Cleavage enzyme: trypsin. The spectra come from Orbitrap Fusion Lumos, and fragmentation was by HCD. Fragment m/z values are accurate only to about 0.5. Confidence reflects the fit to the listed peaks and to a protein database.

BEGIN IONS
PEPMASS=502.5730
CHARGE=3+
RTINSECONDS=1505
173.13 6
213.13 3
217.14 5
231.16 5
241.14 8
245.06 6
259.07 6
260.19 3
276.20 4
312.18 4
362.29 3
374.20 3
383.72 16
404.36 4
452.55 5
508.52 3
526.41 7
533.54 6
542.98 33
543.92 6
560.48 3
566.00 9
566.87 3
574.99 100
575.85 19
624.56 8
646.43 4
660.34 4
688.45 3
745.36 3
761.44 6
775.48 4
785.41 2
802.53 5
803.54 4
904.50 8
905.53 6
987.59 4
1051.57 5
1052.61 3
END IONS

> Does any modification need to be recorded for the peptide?
Yes. Reportable: oxidation on M5.

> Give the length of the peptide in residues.
Residue count: 12.

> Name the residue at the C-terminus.
Residue: lysine (K).

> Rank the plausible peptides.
{"EEVPM[Oxidation]EEIEKEK": 0.99}

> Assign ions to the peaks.
y9++ at 574.99 | b9-H2O++ at 542.98 | y9+++ at 383.72 | y9-H2O++ at 566.00 | y7 at 904.50 | y10++ at 624.56 | b2-H2O at 241.14 | y8++ at 526.41 | b2 at 259.07 | y7 isotope at 905.53 | y8 at 1051.57 | a2 at 231.16 | y5 at 646.43 | y3 at 404.36 | y2 at 276.20 | y6 at 775.48 | y8 isotope at 1052.61

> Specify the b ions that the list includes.
b2.

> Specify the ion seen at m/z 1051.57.
The ion at m/z 1051.57 is y8, corresponding to the last 8 residues (MEEIEKEK), charge 1+.

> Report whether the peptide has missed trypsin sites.
Uncut after K10; total 1.